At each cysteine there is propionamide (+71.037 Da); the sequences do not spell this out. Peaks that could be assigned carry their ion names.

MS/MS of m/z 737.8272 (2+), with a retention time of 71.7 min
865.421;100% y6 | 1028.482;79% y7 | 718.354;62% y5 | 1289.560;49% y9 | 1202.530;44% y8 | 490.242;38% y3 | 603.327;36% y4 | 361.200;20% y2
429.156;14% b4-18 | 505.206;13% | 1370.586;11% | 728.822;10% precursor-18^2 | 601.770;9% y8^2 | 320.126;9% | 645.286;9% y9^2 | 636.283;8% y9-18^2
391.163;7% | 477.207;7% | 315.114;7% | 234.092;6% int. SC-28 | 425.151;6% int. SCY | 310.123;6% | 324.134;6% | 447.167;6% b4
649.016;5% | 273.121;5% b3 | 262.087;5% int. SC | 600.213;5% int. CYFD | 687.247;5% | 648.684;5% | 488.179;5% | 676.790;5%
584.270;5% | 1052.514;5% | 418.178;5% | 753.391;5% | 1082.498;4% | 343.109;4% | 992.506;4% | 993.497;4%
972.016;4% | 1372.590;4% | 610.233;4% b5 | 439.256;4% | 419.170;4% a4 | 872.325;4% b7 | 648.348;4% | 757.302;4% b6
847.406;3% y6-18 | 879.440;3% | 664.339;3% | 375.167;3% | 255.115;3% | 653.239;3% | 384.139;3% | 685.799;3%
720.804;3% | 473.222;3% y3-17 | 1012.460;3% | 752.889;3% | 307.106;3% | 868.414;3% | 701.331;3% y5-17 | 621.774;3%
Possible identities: {"NASCYFDIEWR": "99%"}
PTMs: only the fixed ones; Elemental formula: C66H91N17O20S; Monoisotopic mass: 1473.6347 Da; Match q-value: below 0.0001; Protein's organism: Homo sapiens; Neutral mass: 1473.640 Da

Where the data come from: The analysed material came from Homo sapiens. Sample conditions: material: cerebral cortex; clinical group: chronic traumatic encephalopathy; extract: sarkosyl-insoluble fraction. Proteolysis was carried out with trypsin. The experiment used timsTOF Pro as its mass spectrometer.